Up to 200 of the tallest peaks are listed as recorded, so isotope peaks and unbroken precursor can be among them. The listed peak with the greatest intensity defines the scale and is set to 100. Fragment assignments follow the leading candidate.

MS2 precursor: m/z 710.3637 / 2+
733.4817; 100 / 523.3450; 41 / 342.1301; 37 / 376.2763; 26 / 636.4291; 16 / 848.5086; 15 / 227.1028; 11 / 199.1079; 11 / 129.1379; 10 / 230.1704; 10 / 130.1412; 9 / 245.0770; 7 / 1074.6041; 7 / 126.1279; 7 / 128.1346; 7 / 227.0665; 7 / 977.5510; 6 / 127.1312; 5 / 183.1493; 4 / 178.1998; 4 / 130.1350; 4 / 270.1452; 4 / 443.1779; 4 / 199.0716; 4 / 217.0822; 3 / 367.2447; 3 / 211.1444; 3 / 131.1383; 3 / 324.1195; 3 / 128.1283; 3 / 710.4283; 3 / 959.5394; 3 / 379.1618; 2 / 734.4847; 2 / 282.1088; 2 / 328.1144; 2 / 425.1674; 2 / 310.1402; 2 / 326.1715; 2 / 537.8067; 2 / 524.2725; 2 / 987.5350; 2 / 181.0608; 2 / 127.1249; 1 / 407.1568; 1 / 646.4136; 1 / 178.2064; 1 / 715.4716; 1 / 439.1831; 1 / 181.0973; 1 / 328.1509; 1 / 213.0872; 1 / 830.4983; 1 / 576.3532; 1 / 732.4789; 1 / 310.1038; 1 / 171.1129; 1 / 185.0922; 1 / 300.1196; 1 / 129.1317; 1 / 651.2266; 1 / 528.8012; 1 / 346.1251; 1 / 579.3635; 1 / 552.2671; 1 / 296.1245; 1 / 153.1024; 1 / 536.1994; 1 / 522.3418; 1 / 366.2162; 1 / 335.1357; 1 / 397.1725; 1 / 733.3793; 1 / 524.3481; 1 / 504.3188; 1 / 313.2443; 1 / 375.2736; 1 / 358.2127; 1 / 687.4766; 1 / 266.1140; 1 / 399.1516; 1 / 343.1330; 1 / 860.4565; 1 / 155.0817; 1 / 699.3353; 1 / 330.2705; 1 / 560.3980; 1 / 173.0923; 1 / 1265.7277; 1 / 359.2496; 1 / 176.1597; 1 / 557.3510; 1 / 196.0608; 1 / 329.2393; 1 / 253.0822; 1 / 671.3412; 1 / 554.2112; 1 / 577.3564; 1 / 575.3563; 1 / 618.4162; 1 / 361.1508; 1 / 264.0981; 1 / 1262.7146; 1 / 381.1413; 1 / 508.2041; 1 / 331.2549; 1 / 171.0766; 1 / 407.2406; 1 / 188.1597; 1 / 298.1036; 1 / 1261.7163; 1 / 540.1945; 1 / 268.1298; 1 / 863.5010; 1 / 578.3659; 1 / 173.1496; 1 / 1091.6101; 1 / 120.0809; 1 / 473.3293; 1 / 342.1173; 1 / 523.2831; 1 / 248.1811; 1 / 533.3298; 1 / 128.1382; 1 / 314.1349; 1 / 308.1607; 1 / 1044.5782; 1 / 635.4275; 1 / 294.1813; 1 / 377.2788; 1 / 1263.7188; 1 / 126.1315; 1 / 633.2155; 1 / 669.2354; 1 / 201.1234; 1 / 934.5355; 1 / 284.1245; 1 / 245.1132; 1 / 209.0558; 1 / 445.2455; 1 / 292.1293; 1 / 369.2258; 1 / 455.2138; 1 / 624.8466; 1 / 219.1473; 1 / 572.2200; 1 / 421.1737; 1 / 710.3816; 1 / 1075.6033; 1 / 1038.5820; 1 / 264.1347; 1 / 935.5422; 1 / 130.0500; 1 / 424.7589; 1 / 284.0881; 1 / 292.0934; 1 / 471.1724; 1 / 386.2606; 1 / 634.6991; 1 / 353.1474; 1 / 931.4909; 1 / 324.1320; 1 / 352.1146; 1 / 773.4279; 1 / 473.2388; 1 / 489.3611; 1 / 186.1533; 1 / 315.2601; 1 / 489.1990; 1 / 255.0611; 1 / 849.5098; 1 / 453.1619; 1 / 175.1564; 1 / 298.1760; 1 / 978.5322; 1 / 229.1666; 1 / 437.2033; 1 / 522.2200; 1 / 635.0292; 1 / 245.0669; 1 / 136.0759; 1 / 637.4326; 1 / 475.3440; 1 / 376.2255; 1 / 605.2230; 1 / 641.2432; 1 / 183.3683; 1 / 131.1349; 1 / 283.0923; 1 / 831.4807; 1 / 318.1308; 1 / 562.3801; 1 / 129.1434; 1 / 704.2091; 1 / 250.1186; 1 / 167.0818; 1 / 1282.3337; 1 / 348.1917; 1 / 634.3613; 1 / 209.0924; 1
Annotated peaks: 376.2763 y1 | 523.3450 y2 | 636.4291 y3 | 733.4817 y4 | 848.5086 y5 | 424.7589 y5++ | 977.5510 y6 | 1074.6041 y7 | 537.8067 y7++ | 245.0770 b2 | 346.1251 b3 | 443.1779 b4 | 572.2200 b5 | 359.2496 y1-NH3 | 618.4162 y3-H2O | 715.4716 y4-H2O | 830.4983 y5-H2O | 831.4807 y5-NH3 | 959.5394 y6-H2O | 528.8012 y7-H2O++ | 227.0665 b2-H2O | 328.1144 b3-H2O | 425.1674 b4-H2O | 554.2112 b5-H2O | 669.2354 b6-H2O | 217.0822 a2 | 318.1308 a3 | 171.1129 int TP-CO | 181.0973 int TP-H2O | 183.1493 int PL-CO | 185.0922 int DP-CO | 199.1079 int TP | 209.0924 int PE-H2O | 211.1444 int PL | 213.0872 int DP | 227.1028 int PE | 296.1245 int DTP-H2O | 310.1402 int TPE-H2O | 314.1349 int DTP | 324.1195 int PED-H2O | 326.1715 int DPL | 328.1509 int TPE | 342.1301 int PED | 358.2127 int PLF | 439.1831 int PEDP | 455.2138 int EDPL | 473.2388 int DPLF | 552.2671 int PEDPL | 699.3353 int PEDPLF | 120.0809 Imm-F | 230.1704 whole tag | 126.1279 reporter | 126.1315 reporter | 127.1249 reporter | 127.1312 reporter | 128.1283 reporter | 128.1346 reporter | 128.1382 reporter | 129.1317 reporter | 129.1379 reporter | 129.1434 reporter | 130.1350 reporter | 130.1412 reporter | 131.1349 reporter | 131.1383 reporter | 343.1330 int PED M+1 | 377.2788 y1 M+1 | 524.3481 y2 M+1 | 637.4326 y3 M+1 | 734.4847 y4 M+1 | 849.5098 y5 M+1 | 1075.6033 y7 M+1
Peptide matches:
#1 EDTPEDPLFK[TMT6plex] (prob. 99%)
PTMs: a TMT 6/10/11-plex tag on K10
Molecular formula: C61[13C]4H99N12[15N]O22
Calculated mass: 1418.7132 Da
Mass error: -0.3 ppm
Matched intensity: 84%
Backbone bonds with an ion: 8 of 9
Source protein: Dehydrogenase/reductase SDR family member 1 (Dhrs1, Q99L04)
Position in protein: 208-217
Neutral mass: 1418.713 Da
Order not shown by the fragments: E1-D2

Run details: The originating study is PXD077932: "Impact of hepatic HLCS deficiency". Taxonomy: Mus musculus. Recorded for this sample: run type: fraction series; material: liver; genotype: Hlcs floxed; time: 24 h fasted; tmt mix: eGFP-injected control and iCre-injected Hlcs liver knockout; fraction: 4. The enzyme used for digestion was trypsin. Fragmentation by HCD; spectra measured on Orbitrap Fusion Lumos.